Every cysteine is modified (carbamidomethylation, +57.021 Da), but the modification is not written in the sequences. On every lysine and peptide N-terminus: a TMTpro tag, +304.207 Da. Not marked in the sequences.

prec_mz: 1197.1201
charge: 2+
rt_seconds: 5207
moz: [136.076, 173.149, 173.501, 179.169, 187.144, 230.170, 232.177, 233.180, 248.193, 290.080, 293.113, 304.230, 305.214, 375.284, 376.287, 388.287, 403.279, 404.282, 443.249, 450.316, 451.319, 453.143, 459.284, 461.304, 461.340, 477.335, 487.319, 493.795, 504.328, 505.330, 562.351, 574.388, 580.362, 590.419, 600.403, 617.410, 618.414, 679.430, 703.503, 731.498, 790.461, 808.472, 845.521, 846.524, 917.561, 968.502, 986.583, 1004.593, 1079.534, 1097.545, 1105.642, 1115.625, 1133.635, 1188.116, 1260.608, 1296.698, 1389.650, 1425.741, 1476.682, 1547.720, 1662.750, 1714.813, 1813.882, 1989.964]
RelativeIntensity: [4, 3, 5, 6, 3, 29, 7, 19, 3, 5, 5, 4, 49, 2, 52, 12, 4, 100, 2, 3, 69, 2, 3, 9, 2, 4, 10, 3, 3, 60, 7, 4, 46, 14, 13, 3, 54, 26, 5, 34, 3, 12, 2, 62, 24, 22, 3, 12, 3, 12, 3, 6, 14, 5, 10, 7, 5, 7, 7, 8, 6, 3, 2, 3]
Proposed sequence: VTLLDASEYECEVEK
ID confidence: 99%
Runners-up: none
Modified residues: only the fixed ones | Formula: C92[13C]14H171N19[15N]4O36S | Monoisotopic mass: 2392.2329 Da | Explained intensity: 86% | Protein's organism: Rattus norvegicus | Measured neutral mass: 2392.226 Da | Residues the ladder does not order: none
Identified fragments:
- b1, 404.282
- y1, 451.319
- b5, 846.524
- b2, 505.330
- b3, 618.414
- a1, 376.287
- intact tag, 305.214
- y2, 580.362
- b4, 731.498
- y3, 679.430
- b6, 917.561
- y5, 968.502
- b8, 1133.635
- a3, 590.419
- b3-H2O, 600.403
- b7, 1004.593
- y6, 1097.545
- y4, 808.472
- y7, 1260.608
- b2-H2O, 487.319
- y10, 1547.720
- b10, 1425.741
- b9, 1296.698
- y2-H2O, 562.351
- y9, 1476.682
- b8-H2O, 1115.625
- y11, 1662.750
- a4, 703.503
- internal EY, 293.113
- precursor-H2O++, 1188.116
- y8, 1389.650
- internal EC, 290.080
- a2, 477.335
- Y immonium, 136.076
- y6-H2O, 1079.534
- y14, 1989.964
- b12, 1714.813
- b7-H2O, 986.583
- a8, 1105.642
- y4-H2O, 790.461
- internal TLLD, 443.249
- b13, 1813.882
- internal YEC, 453.143

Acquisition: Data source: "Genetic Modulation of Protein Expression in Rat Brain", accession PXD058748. Organism of origin: Rattus norvegicus. Sample details: material: whole brain. Protein cleavage by trypsin. The spectra come from Orbitrap Fusion, and fragmentation was by HCD.